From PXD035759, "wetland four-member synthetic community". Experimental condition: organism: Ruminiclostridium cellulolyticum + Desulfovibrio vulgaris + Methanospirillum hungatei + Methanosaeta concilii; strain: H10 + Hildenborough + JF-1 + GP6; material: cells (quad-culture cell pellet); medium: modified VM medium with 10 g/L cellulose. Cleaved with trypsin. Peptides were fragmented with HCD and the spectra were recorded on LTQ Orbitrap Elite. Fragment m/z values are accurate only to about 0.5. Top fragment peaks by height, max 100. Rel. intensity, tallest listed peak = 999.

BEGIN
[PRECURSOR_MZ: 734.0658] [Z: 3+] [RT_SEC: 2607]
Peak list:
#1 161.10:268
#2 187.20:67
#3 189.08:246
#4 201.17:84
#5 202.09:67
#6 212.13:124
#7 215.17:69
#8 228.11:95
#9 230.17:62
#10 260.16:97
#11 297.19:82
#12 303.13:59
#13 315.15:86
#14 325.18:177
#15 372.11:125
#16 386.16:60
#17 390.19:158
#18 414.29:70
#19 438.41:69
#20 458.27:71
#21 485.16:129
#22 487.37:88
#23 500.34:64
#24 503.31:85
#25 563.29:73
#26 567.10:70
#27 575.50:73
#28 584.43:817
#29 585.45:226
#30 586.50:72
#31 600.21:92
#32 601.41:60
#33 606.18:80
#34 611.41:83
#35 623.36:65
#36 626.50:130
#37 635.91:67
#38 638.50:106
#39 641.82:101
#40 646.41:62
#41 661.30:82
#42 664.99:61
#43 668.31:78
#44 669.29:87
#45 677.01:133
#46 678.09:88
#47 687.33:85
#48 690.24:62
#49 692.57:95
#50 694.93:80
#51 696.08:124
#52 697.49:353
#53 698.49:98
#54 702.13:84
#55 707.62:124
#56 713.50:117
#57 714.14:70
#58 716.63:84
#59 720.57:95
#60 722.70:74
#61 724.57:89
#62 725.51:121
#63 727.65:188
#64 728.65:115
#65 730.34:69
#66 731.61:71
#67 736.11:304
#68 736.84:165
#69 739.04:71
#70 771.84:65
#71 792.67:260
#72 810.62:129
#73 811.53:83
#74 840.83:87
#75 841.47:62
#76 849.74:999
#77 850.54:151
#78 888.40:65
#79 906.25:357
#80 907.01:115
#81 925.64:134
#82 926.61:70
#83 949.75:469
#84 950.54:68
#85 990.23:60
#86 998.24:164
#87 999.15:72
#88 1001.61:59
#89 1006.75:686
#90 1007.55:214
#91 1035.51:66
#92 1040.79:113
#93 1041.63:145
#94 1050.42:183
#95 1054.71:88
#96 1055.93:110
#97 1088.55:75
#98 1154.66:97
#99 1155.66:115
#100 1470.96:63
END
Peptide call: TSNSINISTKNDDIIPNIIK
Confidence: secure
Alternative assignments: none
Mods: none
Molecular formula: C94H162N26O34
Monoisotopic mass: 2199.1747 Da
Matched intensity: 52%
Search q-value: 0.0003
From protein: Peptidase S1 and S6 chymotrypsin/Hap (Ccel_1719, B8I2S7)
Protein positions: 66-85
Organism: Ruminiclostridium cellulolyticum
Residues the ladder does not order: N11-D12, I19-K20
Fragment ions:
a2	161.10
y3 2+	187.20
b2	189.08
y2	260.16
b3	303.13
b4-H2O	372.11
b4	390.19
y4	487.37
b5	503.31
y5	584.43
y5 isotope	585.45
b12 2+	638.50
y11 2+	641.82
y12 2+	692.57
b13 2+	696.08
y6	697.49
y6 isotope	698.49
b7	730.34
y13 2+	736.11
y14 2+	792.67
y7	810.62
y7 isotope	811.53
y15 2+	849.74
y16 2+	906.25
y8	925.64
y8 isotope	926.61
y17 2+	949.75
y18 2+	1006.75
y19 2+	1050.42
y10	1154.66
y13	1470.96